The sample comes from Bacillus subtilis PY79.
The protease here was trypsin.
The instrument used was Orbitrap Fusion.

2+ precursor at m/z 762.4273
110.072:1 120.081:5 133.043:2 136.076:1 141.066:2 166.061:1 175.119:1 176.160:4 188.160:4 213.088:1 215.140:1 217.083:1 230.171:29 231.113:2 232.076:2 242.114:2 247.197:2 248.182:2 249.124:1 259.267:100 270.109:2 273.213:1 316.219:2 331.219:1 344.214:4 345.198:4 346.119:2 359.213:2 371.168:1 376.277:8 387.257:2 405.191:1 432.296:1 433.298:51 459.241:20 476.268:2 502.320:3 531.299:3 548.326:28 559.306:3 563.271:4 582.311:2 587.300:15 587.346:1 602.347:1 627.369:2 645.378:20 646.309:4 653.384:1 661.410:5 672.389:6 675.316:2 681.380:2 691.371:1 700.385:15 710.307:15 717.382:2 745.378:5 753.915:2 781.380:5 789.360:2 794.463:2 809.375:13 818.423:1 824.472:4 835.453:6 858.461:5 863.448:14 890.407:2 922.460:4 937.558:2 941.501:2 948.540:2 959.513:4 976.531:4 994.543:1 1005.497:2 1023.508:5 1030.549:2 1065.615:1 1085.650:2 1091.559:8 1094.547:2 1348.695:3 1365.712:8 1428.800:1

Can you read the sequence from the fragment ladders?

Precursor record: m/z 762.4273 | charge 2+ | neutral mass 1522.840 Da.

y series from the C-terminal end, starting value H2O + H+ (19.018):
y1 376.277: +357.259 = K(+229.16)
y2 433.298: +57.021 = G
y3 548.326: +115.028 = a mass that would fit D
y4 661.410: +113.084 = L/I
y5 824.472: +163.062 = Y
y6 937.558: +113.086 = L/I
y7 1065.615: +128.057 = Q
MH+ - last y ion: 458.23 = perhaps D + N, after taking off the terminal +229.16 (order unknown)

Reading the b ions from the N-terminus, with a proton (1.007) as the start:
b1 344.214: +343.207 = N with the terminal +229.16
b2 459.241: +115.027 = D
b3 587.300: +128.059 = Q
b4 700.385: +113.085 = L/I
b5 863.448: +163.063 = Y
b6 976.531: +113.083 = L/I
b7 1091.559: +115.028 = a mass that would fit D
Beyond the last b ion, up to the whole peptide (MH+, less water): 414.28 = perhaps G + K(+229.16) (order unknown)

From these steps alone: (tmt)-NDQLYL<gap 115.028>GK(tmt). L = Leu or Ile.

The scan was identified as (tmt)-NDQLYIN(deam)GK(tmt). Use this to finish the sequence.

115.028 = N(deam) (calculated 115.027)
Peptide mass: 1522.840 Da (calculated).

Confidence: secure, 99%
Marked peaks: 136.076 = imm(Y), 230.171 = whole tag, 316.219 = a1, 344.214 = b1, 376.277 = y1, 433.298 = y2, 459.241 = b2, 531.299 = y3-NH3, 548.326 = y3, 559.306 = a3, 582.311 = y8-NH3^2, 587.300 = b3, 661.410 = y4, 672.389 = a4, 700.385 = b4, 753.915 = precursor-NH3^2, 824.472 = y5, 835.453 = a5, 863.448 = b5, 937.558 = y6, 948.540 = a6, 959.513 = b6-NH3, 976.531 = b6, 1065.615 = y7, 1091.559 = b7